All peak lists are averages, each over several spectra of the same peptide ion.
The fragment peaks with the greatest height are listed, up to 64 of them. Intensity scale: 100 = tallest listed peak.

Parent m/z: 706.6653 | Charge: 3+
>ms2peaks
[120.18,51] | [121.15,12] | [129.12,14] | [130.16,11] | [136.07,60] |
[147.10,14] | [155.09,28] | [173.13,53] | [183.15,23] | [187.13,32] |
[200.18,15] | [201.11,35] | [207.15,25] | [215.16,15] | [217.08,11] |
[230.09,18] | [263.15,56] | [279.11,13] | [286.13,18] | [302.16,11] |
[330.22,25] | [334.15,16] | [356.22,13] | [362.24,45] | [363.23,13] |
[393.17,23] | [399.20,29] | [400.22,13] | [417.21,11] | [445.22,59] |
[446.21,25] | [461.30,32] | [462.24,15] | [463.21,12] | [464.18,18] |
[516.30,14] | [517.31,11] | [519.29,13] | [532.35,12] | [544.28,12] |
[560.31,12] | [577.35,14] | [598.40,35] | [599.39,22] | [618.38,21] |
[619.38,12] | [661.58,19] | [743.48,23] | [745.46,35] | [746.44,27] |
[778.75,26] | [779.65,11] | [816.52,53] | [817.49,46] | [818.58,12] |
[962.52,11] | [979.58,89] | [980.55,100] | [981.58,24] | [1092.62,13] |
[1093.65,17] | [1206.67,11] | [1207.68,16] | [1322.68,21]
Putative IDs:
- EAFDVAYDN(deam)IYAFHVSQK	55%
- EAFDVAYDNIYAFHVSQ(deam)K	45%
The site of the modification is ambiguous.
Ions assigned (best match): {"y1": 147.10, "y3": 362.24, "y4": 461.30, "y5": 598.40, "y6": 745.46, "y7": 816.52, "y8": 979.58, "y9": 1092.62, "y10": 1207.68, "y11": 1322.68, "y12^2+": 743.48, "b2": 201.11, "y1-H2O": 129.12, "y8-NH3": 962.52, "b2-H2O": 183.15, "b3-H2O": 330.22, "b4-H2O": 445.22, "b5-H2O": 544.28, "a2": 173.13, "immonium F": 120.18, "immonium Y": 136.07, "y3 isotope": 363.23}

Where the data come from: Origin (species): Zea mays. Peptide fragmentation: HCD. Fragment masses are of low resolution, good to about 0.5 m/z.